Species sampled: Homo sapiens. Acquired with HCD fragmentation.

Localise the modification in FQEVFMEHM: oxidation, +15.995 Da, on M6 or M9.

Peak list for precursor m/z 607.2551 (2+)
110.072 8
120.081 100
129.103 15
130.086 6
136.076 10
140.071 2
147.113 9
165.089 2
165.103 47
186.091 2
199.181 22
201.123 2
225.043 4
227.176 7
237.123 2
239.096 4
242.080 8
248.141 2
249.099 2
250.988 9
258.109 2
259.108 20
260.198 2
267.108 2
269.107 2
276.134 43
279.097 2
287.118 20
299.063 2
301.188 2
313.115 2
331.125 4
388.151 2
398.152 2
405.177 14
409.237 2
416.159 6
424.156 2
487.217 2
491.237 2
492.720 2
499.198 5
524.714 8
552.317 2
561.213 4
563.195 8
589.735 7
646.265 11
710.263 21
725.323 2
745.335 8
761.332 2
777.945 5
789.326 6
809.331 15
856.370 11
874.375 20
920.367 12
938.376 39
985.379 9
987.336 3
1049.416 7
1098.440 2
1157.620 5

So it is M6: FQEVFM[Oxidation]EHM. There is a fit between y2 at 287.118 and y3 at 416.159 and M6, and none between y2 at 287.118 and y3 at 416.159 and M9.

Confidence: very strong
Assigned peaks: imm(F) 120.081, b2 276.134, y7 938.376, y5 710.263, b2-NH3 259.108, y2 287.118, y7-CH4SO 874.375, y6 809.331, b3 405.177, y7-H2O 920.367, y5-CH4SO 646.265, y4 563.195, imm(H) 110.072, y8-H2O²⁺ 524.714, y6-CH4SO 745.335, y8-NH3 1049.416, y3 416.159, y4-CH4SO 499.198, internal-FM[Oxidation]EH 561.213, internal-EH 267.108, y2-H2O 269.107, internal-QE 258.109, internal-FM[Oxidation]E 424.156, b3-NH3 388.151, y3-H2O 398.152, internal-EH-H2O 249.099, b4-NH3 487.217, a2 248.141